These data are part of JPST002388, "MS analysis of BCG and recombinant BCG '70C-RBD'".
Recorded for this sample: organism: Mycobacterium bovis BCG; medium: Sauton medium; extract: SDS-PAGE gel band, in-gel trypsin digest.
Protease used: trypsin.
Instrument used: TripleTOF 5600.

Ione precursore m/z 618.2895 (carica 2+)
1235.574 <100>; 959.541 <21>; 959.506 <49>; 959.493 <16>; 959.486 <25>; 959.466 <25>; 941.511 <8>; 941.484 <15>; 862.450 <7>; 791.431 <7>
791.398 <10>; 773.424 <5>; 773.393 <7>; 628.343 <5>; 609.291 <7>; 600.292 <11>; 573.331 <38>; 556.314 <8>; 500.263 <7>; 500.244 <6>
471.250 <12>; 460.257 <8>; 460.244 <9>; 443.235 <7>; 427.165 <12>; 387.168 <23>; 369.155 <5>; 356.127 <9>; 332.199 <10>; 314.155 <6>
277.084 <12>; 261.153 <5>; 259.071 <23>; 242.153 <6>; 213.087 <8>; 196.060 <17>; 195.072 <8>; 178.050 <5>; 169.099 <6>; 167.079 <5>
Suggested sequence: EM(ox)PAW(diox)LQANK
Chance of being right: 90%
Other contenders: n/a
Modified residues: oxidation on M2 and dioxidation on W5
Theoretical neutral mass: 1234.5652 Da
Precursor mass error: -0.6 ppm
Intensity explained: 51%
Bond coverage: 7 of 9
Assignments:
b2-CH4SO+: 213.087
b2-H2O+: 259.071
y2+: 261.153
b2+: 277.084
y3+: 332.199
b3-H2O+: 356.127
int PAW(diox): 387.168
b4-H2O+: 427.165
y4+: 460.257
y5-NH3+: 556.314
y5+: 573.331
precursor-H2O++: 609.291
y6+: 791.398
y7+: 862.450
y8+: 959.493
precursor+: 1235.574